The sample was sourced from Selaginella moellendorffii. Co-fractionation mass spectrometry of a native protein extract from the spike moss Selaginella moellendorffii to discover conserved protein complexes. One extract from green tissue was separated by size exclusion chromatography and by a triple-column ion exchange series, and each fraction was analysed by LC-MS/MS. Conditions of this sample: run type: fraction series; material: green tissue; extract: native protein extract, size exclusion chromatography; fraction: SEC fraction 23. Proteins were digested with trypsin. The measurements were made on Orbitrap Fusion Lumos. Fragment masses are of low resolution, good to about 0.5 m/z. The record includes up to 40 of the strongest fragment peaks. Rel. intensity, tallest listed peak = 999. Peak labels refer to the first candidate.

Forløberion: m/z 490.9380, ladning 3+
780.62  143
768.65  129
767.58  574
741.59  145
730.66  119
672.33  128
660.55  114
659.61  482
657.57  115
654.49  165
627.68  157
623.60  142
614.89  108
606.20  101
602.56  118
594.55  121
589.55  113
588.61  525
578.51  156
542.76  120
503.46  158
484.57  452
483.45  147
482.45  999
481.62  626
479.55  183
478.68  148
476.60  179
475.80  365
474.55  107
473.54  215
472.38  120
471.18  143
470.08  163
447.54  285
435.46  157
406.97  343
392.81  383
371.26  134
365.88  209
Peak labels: [(503.46, "y5"), (602.56, "y6 +V"), (659.61, "y7 +G"), (730.66, "y8 +A"), (365.88, "y8 2+"), (447.54, "y9 2+ +Y"), (578.51, "b5"), (741.59, "b6 +Y"), (406.97, "b7 2+ +A"), (435.46, "b8 2+ +G"), (542.76, "b10 2+ +VD"), (627.68, "b12 2+ +VA"), (660.55, "y7 isotope")]
Peptide call: VHDLIYAGVDVAAK (confidence 0.98)
Modified residues: none | Theoretical neutral mass: 1469.7878 Da | Error: +2.9 ppm | Bonds covered: 7 of 13 | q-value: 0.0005 | From protein: Xaa-Pro aminopeptidase P (SELMODRAFT_445942, D8SMI4) | Observed mass: 1469.792 Da | Stretches of unproven order: V1-I5, V11-A12, A13-K14